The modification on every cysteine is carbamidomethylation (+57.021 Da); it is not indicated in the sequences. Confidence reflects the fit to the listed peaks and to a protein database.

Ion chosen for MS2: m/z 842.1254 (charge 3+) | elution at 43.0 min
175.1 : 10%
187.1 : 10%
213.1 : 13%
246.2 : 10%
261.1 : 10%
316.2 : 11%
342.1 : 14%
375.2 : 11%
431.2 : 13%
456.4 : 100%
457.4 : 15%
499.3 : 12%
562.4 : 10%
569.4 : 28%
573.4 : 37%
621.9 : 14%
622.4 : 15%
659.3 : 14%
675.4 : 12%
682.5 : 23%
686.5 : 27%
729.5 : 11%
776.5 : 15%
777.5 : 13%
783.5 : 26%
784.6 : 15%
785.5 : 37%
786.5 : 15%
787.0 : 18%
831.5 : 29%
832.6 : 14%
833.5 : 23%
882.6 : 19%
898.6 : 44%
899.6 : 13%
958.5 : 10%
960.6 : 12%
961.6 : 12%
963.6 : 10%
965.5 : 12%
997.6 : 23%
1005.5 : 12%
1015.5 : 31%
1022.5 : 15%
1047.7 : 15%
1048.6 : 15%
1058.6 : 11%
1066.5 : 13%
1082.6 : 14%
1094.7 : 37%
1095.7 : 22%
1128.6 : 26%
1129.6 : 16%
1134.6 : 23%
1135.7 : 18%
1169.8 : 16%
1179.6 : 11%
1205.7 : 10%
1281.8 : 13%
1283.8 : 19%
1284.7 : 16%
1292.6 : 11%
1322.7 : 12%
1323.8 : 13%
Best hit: SQEGKEEGLGIINGDVIVLPDTLK (very strong)
PTMs: none; Chemical formula: C110H186N28O39; Calculated mass: 2523.3432 Da; Matched intensity: 35%; Bond coverage: 12 of 23; From protein: Imidazole glycerol phosphate synthase subunit HisH (hisH, A9A5X2); Protein's organism: Nitrosopumilus maritimus; Order taken from the database: S1-E6, E7-L9, G14-D15, P20-D21, T22-K24
Assigned peaks:
175.1 : 10% none
187.1 : 10% none
213.1 : 13% none
246.2 : 10% none
261.1 : 10% none
316.2 : 11% none
342.1 : 14% none
375.2 : 11% none
431.2 : 13% none
456.4 : 100% none
457.4 : 15% none
499.3 : 12% y9++ or b10-H2O++
562.4 : 10% none
569.4 : 28% none
573.4 : 37% y5
621.9 : 14% none
622.4 : 15% none
659.3 : 14% b6
675.4 : 12% none
682.5 : 23% none
686.5 : 27% y6
729.5 : 11% none
776.5 : 15% none
777.5 : 13% none
783.5 : 26% none
784.6 : 15% none
785.5 : 37% y7
786.5 : 15% y7 isotope
787.0 : 18% none
831.5 : 29% none
832.6 : 14% none
833.5 : 23% none
882.6 : 19% none
898.6 : 44% y8
899.6 : 13% y8 isotope
958.5 : 10% b9
960.6 : 12% none
961.6 : 12% none
963.6 : 10% none
965.5 : 12% none
997.6 : 23% y9
1005.5 : 12% none
1015.5 : 31% b10
1022.5 : 15% none
1047.7 : 15% none
1048.6 : 15% none
1058.6 : 11% none
1066.5 : 13% none
1082.6 : 14% b21++
1094.7 : 37% y10-H2O
1095.7 : 22% none
1128.6 : 26% b11
1129.6 : 16% b11 isotope
1134.6 : 23% none
1135.7 : 18% none
1169.8 : 16% y11
1179.6 : 11% none
1205.7 : 10% none
1281.8 : 13% none
1283.8 : 19% y12
1284.7 : 16% y12 isotope
1292.6 : 11% none
1322.7 : 12% none
1323.8 : 13% none

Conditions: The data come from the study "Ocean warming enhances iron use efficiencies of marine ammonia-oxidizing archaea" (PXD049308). Material from Nitrosopumilus maritimus SCM1 was analysed. Sample details: strain: SCM1; material: whole cells; medium: trace metal clean medium with 1 mM ammonia. Proteins were digested with trypsin. The mass spectrometer was Orbitrap Fusion. Fragment masses are of low resolution, good to about 0.5 m/z.